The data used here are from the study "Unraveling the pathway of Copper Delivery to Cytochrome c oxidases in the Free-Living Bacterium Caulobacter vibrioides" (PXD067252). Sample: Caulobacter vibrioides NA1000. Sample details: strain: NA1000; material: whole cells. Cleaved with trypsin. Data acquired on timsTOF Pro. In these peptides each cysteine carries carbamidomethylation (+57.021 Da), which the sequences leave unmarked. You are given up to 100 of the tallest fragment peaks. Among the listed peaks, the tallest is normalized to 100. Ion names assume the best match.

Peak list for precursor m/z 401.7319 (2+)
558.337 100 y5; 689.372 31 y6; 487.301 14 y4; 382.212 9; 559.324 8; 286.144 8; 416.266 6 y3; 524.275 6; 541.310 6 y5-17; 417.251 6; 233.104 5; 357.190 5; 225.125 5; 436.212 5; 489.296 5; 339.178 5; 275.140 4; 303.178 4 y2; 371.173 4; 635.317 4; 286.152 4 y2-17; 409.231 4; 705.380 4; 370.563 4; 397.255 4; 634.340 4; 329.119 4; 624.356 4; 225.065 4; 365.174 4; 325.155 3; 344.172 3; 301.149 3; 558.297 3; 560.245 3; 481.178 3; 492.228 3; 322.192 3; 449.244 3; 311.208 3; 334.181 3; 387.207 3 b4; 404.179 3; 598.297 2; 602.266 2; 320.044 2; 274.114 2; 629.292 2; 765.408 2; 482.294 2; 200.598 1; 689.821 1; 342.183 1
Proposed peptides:
1. LMAALQR (confidence 99%)
PTMs: none
Calculated monoisotopic mass: 801.4531 Da
Intensity explained: 50%
Bonds covered: 5 of 6
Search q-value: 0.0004
Protein match: Xaa-pro dipeptidyl-peptidase (CCNA_02237, A0A0H3CBJ5)
Position in protein: 690-696
Protein's organism: Caulobacter vibrioides
Observed mass: 801.449 Da
Order not fixed by the main ion series: Q6-R7